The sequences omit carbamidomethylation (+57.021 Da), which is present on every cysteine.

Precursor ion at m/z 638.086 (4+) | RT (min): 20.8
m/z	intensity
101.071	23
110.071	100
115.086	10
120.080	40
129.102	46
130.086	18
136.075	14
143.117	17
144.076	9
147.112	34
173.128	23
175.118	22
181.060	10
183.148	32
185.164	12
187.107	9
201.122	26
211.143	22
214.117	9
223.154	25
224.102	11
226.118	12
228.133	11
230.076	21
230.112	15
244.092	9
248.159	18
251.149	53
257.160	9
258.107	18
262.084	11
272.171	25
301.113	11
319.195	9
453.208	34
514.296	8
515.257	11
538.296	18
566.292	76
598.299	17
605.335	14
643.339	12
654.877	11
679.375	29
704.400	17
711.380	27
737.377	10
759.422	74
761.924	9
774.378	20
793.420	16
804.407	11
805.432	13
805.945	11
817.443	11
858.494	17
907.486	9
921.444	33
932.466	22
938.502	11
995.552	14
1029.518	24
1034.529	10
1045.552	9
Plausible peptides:
  HLSDLLNM[Oxidation]SDVVTLHVPETLATK, confident, 99%
Modified residues: oxidation on M8
Molecular formula: C111H185N29O37S
Calculated mass: 2548.3207 Da
Backbone bonds with an ion: 13 of 22
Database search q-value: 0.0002
Order not shown by the fragments: H1-L2, S3-D4, M8-S9, D10-V11, V12-L14, P17-L20
Labelled peaks:
- 110.071: imm. H
- 129.102: y1-18
- 130.086: y1-17
- 147.112: y1
- 173.128: LS-28 internal
- 201.122: LS internal
- 223.154: a2
- 228.133: LN internal
- 248.159: y2
- 251.149: b2
- 262.084: NM[Oxidation] internal
- 319.195: y3
- 453.208: b4
- 538.296: a5
- 566.292: b5
- 654.877: y12^2
- 679.375: b6
- 759.422: y7
- 761.924: y14^2
- 793.420: b7
- 858.494: y8
- 995.552: y9

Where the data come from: Proteins were proteolysed with trypsin. The measurements used Q Exactive HF as the mass spectrometer and HCD for fragmentation.